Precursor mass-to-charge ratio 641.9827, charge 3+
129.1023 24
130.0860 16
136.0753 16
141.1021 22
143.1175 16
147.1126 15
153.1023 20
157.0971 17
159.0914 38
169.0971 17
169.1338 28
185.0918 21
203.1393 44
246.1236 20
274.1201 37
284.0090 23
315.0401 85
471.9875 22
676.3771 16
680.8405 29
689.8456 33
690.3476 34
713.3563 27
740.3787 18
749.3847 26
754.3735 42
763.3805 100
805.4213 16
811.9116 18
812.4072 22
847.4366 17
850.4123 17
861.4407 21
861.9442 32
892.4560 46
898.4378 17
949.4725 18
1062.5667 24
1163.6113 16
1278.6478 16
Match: unassigned

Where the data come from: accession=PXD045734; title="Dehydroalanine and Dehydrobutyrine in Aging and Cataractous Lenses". The sample originates from Homo sapiens. Experimental condition: material: lens fiber cells; extract: urea-insoluble fraction; lens region: cortex. Cleavage enzyme: trypsin. Acquired on Q Exactive with HCD.